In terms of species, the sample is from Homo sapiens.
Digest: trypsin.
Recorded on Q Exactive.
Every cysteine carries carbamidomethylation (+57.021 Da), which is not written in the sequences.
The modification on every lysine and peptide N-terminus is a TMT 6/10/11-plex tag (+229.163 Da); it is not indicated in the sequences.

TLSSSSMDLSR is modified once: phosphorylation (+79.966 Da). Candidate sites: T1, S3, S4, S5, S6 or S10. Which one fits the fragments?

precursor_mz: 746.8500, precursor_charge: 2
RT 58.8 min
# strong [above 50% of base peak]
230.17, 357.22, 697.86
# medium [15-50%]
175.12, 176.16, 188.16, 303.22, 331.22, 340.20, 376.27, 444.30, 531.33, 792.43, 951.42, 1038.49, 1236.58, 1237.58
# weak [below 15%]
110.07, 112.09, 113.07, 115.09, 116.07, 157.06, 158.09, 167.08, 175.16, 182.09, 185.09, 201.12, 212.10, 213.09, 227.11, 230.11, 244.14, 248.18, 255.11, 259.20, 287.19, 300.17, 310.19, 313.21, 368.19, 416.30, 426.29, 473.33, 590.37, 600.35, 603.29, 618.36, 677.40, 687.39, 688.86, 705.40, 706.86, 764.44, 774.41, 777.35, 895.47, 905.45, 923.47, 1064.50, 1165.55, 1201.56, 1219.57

The modified site is S10, giving TLSSSSMDLS[Phospho]R. b6 at 792.43, b7 at 923.47 and b8 at 1038.49 will fit S10 but will not fit S6. What is seen for b5 at 705.40, b6 at 792.43 and b8 at 1038.49 fits S10 and does not fit S5. S10 accounts for b5 at 705.40, b6 at 792.43 and b8 at 1038.49, which S4 cannot do.

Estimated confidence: secure
Peak assignments:
175.12 y1
331.22 b1
444.30 b2
531.33 b3
618.36 b4
705.40 b5
792.43 b6
923.47 b7
1038.49 b8
158.09 y1-NH3
244.14 y2-H3PO4
357.22 y3-H3PO4
603.29 y5-H3PO4
777.35 y7-H3PO4
951.42 y9-H3PO4
1064.50 y10-H3PO4
426.29 b2-H2O
600.35 b4-H2O
687.39 b5-H2O
774.41 b6-H2O
905.45 b7-H2O
303.22 a1
416.30 a2
590.37 a4
677.40 a5
764.44 a6
895.47 a7
697.86 parent-H3PO4^2+
201.12 int(LS)
112.09 Imm-R-NH3
230.17 tag ion